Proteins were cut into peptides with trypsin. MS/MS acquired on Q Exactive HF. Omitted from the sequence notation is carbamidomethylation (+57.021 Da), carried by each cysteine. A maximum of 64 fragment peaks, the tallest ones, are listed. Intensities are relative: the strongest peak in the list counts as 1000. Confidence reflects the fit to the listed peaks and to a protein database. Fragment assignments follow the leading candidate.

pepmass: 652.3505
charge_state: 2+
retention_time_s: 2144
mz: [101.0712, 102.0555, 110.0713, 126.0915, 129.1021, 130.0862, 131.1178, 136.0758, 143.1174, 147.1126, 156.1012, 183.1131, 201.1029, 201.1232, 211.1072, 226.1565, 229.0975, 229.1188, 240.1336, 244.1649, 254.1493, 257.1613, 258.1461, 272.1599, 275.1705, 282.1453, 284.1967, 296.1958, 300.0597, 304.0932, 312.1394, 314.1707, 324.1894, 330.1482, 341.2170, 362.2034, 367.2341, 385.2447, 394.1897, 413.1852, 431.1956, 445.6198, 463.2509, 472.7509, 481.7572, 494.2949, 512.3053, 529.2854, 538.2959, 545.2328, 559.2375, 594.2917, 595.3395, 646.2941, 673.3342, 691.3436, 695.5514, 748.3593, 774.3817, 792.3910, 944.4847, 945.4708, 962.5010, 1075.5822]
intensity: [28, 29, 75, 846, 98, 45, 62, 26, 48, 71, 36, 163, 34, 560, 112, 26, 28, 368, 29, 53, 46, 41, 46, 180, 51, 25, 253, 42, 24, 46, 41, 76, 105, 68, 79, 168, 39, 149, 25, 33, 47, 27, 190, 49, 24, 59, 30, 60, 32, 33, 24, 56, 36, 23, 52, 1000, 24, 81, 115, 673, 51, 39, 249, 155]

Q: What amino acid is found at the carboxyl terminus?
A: That is lysine (K).

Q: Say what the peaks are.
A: Q immonium = 101.0712, a(1) = 102.0555, K(ac)-NH3 immonium = 126.0915, y(1)-H2O = 129.1021, y(1)-NH3 = 130.0862, K(ac) immonium = 143.1174, y(1) = 147.1126, a(2) = 201.1232, b(2)-H2O = 211.1072, b(2) = 229.1188, internal-K[Acetyl]T-CO = 244.1649, internal-K[Acetyl]T-H2O = 254.1493, y(2)-H2O = 257.1613, y(2)-NH3 = 258.1461, internal-K[Acetyl]T = 272.1599, y(2) = 275.1705, internal-IK[Acetyl] = 284.1967, internal-TPM-H2O = 312.1394, b(3)-H2O = 324.1894, internal-TPM = 330.1482, y(3) = 362.2034, internal-IK[Acetyl]T-H2O = 367.2341, internal-IK[Acetyl]T = 385.2447, internal-TPMT = 431.1956, y(4) = 463.2509, y(8)-H2O++ = 472.7509, y(8)++ = 481.7572, b(4)-H2O = 494.2949, b(4) = 512.3053, y(9)-H2O++ = 529.2854, y(9)++ = 538.2959, y(5) = 594.2917, b(5)-H2O = 595.3395, y(6)-H2O = 673.3342, y(6) = 691.3436, y(7)-H2O = 774.3817, y(7) = 792.3910, y(8)-H2O = 944.4847, y(8)-NH3 = 945.4708, y(8) = 962.5010, y(9) = 1075.5822

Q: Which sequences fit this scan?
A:
1. EVIK[Acetyl]TPMTSQK - 0.99

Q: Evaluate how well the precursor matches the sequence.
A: Referenced to the computed m/z of 652.3499, the error is +0.8 ppm.